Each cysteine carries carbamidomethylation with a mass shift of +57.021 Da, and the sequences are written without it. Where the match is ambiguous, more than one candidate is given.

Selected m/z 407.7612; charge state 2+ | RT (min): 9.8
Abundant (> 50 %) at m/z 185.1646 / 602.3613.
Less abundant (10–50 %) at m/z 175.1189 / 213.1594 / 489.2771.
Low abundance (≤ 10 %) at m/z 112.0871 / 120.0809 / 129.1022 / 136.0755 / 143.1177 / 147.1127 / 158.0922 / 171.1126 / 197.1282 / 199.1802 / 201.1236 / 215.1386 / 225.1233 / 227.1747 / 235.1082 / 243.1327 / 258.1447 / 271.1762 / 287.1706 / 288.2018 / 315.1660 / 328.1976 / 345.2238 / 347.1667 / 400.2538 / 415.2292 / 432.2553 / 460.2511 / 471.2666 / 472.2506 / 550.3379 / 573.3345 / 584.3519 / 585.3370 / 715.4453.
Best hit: VILGSGLR
Estimated confidence: 0.99
Calculated mass: 813.5072 Da
Share of listed intensity explained: 85%
Protein: Probable arginine--tRNA ligase, cytoplasmic (argS1, Q558Z0)
Residues: 572-579
Taxon: Dictyostelium discoideum
Order taken from the database: none
Ions assigned: immonium R-17 112.0871 | internal LG-28 143.1177 | y(1)-17 158.0922 | internal LG 171.1126 | y(1) 175.1189 | a(2) 185.1646 | internal IL-28 199.1802 | b(2) 213.1594 | internal IL 227.1747 | internal LGS 258.1447 | y(2)-17 271.1762 | y(2) 288.2018 | internal LGSG 315.1660 | y(3)-17 328.1976 | y(3) 345.2238 | y(4)-17 415.2292 | y(4) 432.2553 | y(5)-18 471.2666 | y(5)-17 472.2506 | y(5) 489.2771 | y(6)-18 584.3519 | y(6)-17 585.3370 | y(6) 602.3613 | y(7) 715.4453

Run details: Species in the dataset: Dictyostelium discoideum and Salmonella enterica subsp. enterica serovar Typhimurium str. 14028S. Conditions of this sample: fraction: gel slice 4. The protease here was trypsin. Acquired on Q Exactive with HCD.